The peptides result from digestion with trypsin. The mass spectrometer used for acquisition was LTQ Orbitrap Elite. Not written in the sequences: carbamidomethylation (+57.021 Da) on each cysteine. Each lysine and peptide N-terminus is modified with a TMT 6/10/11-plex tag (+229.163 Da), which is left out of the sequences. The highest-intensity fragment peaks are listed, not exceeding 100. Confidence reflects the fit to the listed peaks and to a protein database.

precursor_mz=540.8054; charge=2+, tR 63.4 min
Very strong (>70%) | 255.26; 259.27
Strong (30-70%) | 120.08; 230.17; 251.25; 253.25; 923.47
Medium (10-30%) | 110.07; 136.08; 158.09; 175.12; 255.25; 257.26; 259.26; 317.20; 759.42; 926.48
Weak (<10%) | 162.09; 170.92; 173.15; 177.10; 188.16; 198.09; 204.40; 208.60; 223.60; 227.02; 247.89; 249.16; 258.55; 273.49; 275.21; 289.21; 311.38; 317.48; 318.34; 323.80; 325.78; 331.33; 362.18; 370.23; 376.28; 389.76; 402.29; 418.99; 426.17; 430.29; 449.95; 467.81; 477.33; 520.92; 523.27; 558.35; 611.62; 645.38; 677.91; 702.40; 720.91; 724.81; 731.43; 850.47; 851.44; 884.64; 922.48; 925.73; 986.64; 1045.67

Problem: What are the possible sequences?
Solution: SIQSGGFR
Confidence in the match: secure

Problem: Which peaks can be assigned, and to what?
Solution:
| m/z | ion |
|---|---|
| 175.12 | y1 |
| 523.27 | y5 |
| 317.20 | b1 |
| 430.29 | b2 |
| 558.35 | b3 |
| 645.38 | b4 |
| 702.40 | b5 |
| 759.42 | b6 |
| 158.09 | y1-NH3 |
| 362.18 | y3-NH3 |
| 289.21 | a1 |
| 402.29 | a2 |
| 731.43 | a6 |
| 120.08 | Imm-F |
| 230.17 | whole tag |